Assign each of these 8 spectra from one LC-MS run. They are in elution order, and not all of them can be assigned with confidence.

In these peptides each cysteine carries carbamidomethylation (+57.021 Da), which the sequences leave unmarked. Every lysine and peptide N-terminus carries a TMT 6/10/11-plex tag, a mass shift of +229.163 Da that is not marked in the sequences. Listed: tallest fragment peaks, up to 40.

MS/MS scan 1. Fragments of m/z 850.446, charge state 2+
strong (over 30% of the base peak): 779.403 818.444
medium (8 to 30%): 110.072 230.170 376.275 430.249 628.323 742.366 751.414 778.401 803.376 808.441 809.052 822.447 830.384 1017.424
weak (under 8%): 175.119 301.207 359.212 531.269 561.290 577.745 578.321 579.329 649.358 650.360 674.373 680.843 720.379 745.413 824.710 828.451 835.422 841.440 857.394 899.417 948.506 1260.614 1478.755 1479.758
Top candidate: AEMLAM[+15.9949]GPYDK [secure]
Cleavages seen: 8 of 10 | Cleavage: one end was not made by the enzyme
What each peak is: 230.17 tag ion; 301.21 b1+; 376.28 y1+; 430.25 b2+; 561.29 b3+; 674.37 b4+; 745.41 b5+; 751.41 y4+; 808.44 y5+; 818.44 p-CH4SO++; 828.45 b6-CH4SO+; 841.44 p-H2O++; 1260.61 b10-CH4SO+

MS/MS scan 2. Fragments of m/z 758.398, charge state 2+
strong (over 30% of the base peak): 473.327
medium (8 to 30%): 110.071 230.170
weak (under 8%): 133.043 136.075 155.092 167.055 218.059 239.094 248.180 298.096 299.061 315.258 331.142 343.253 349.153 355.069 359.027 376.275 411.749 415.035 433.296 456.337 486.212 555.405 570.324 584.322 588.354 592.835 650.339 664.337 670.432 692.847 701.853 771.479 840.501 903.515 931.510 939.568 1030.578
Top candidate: ILVDTCVHCGL [secure]
Cleavages seen: 10 of 10 | Cleavage: one end was not made by the enzyme
What each peak is: 110.07 immonium H; 133.04 immonium C(cam); 230.17 tag ion; 315.26 a1+; 331.14 y3-H2O+; 343.25 b1+; 349.15 y3+; 456.34 b2+; 486.21 y4+; 555.41 b3+; 584.32 b8++; 664.34 b9++; 670.43 b4+; 692.85 b10++; 771.48 b5+; 903.52 a6+; 931.51 b6+; 1030.58 b7+

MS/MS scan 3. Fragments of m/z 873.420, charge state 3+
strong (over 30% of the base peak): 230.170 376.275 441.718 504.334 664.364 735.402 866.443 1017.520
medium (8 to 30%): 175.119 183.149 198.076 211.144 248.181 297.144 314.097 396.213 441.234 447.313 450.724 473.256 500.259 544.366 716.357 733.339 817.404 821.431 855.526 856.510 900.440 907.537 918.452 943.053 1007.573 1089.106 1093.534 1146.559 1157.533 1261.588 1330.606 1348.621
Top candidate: QN[+0.9840]GWTTVEDSLGSM[+15.9949]MACQK [probable]; Q[+0.9840]NGWTTVEDSLGSM[+15.9949]MACQK [outside chance]
Same sequence; the site is what is uncertain.
Cleavages seen: 14 of 18
What each peak is under the best match: 230.17 tag ion; 376.28 y1+; 473.26 b2+; 504.33 y2+; 664.36 y3+; 716.36 b4+; 735.40 y4+; 817.40 b5+; 866.44 y5+; 900.44 b6-H2O+; 918.45 b6+; 1017.52 b7+; 1093.53 y8-CH4SO+; 1146.56 b8+; 1157.53 y8+; 1261.59 b9+; 1330.61 b10-H2O+; 1348.62 b10+

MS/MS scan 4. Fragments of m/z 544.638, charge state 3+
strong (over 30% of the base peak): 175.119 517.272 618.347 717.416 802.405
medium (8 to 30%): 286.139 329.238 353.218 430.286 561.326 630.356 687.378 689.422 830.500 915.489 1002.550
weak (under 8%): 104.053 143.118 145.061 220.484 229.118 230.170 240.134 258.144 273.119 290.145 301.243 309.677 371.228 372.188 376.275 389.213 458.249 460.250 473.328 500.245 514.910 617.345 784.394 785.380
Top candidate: VTMGVLN[+0.9840]GIGAVDR [secure]
Cleavages seen: 13 of 13
What each peak is: 104.05 immonium M; 175.12 y1+; 229.12 int(LN[+0.9840]); 230.17 tag ion; 273.12 y2-NH3+; 286.14 int(LN[+0.9840]G); 290.15 y2+; 301.24 a1+; 329.24 b1+; 372.19 y3-NH3+; 389.21 y3+; 430.29 b2+; 458.25 y9++; 460.25 y4+; 500.25 y5-NH3+; 517.27 y5+; 561.33 b3+; 618.35 b4+; 630.36 y6+; 687.38 y7+; 689.42 a5+; 717.42 b5+; 784.39 y8-H2O+; 785.38 y8-NH3+; 802.41 y8+; 830.50 b6+; 915.49 y9+; 1002.55 b8+

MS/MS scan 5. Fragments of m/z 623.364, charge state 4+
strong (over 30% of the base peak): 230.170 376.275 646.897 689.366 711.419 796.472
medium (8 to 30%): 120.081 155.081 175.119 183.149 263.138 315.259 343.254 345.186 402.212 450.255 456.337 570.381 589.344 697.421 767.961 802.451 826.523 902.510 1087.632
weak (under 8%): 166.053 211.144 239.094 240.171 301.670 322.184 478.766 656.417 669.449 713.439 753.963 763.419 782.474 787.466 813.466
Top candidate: IINVVGRPVDELGPIDT[-18.0106]DK [uncertain]; IINVVGRPVDELGPID[-18.0106]TDK [outside chance]; IINVVGRPVDELGPIDTD[-18.0106]K [outside chance]
Same sequence; the site is what is uncertain.
What each peak is under the best match: 155.08 int(GP); 183.15 int(PI-CO); 211.14 int(PI); 230.17 tag ion; 315.26 a1+; 343.25 b1+; 345.19 y4++; 376.28 y1+; 450.26 y6++; 456.34 b2+; 478.77 y7++; 570.38 b3+; 646.90 b10++; 669.45 b4+; 689.37 y4+; 711.42 b11++; 767.96 b12++; 787.47 b13-H2O++; 796.47 b13++; 802.45 y5+

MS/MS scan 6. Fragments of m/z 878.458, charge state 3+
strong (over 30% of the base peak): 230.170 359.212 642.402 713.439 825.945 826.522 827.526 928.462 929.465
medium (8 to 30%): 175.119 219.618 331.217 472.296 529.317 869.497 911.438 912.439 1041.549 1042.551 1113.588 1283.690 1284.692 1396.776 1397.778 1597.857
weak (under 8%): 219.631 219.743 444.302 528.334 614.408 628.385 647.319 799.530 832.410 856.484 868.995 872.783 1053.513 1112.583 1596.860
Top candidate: NLAPGLSTLEDFNRDDFT[-18.0106]VAAR [outside chance]; NLAPGLSTLEDFNRD[-18.0106]DFTVAAR [outside chance]; NLAPGLSTLEDFNRDD[-18.0106]FTVAAR [outside chance]
Same sequence; the site is what is uncertain.
What each peak is under the best match: 175.12 y1+; 230.17 tag ion; 528.33 b3+; 647.32 y11++; 872.78 p-NH3+++; 911.44 y16-NH3++; 928.46 b15-NH3++; 1053.51 y19++

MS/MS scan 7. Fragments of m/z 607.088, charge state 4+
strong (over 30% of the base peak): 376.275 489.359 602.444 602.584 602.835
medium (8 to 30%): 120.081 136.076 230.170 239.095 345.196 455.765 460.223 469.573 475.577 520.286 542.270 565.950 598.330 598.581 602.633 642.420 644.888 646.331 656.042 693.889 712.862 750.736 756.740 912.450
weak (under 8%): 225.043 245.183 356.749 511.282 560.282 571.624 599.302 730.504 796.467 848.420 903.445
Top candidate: DDMKPILDEAAQIIK plus a calcium ion in place of two protons (+37.947 Da), site not determined [probable]
What each peak is: 230.17 tag ion; 245.18 y2++; 345.20 b1+; 376.28 y1+; 460.22 b2+; 489.36 y2+; 511.28 y7-H2O++; 520.29 y7++; 602.44 y3+; 602.58 p-H2O++++; 602.84 p-NH3++++; 656.04 y13+++; 693.89 b8++; 730.50 y4+; 848.42 b11++; 903.45 b12-H2O++; 912.45 b12++

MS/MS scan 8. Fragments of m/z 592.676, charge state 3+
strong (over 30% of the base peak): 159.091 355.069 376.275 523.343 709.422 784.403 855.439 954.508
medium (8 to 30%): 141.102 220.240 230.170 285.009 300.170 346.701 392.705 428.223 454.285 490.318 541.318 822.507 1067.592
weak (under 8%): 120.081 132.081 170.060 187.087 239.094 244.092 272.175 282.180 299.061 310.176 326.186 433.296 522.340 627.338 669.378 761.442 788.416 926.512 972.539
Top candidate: E[-18.0106]LSQDAVLWFK [favoured]; ELS[-18.0106]QDAVLWFK [outside chance]
Same sequence; the site is what is uncertain.
What each peak is under the best match: 120.08 immonium F; 159.09 immonium W; 230.17 tag ion; 244.09 int(QD); 272.18 int(LW-CO); 300.17 int(LW); 346.70 y3-NH3++; 376.28 y1+; 454.29 b2+; 523.34 y2+; 541.32 b3+; 669.38 b4+; 709.42 y3+; 784.40 b5+; 822.51 y4+; 855.44 b6+; 926.51 a7+; 954.51 b7+; 1067.59 b8+

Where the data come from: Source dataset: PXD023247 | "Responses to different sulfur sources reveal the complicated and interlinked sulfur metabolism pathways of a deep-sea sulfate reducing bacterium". This sample is of Oceanidesulfovibrio marinus origin. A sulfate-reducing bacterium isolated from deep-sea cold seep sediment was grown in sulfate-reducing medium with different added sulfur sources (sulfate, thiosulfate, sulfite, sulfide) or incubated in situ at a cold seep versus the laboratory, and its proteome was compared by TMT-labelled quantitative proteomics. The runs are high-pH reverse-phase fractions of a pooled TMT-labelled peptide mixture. The sample: run type: fraction series; strain: CS1; material: cells. The sample was digested using trypsin. Spectra from Q Exactive Plus, fragmentation method HCD.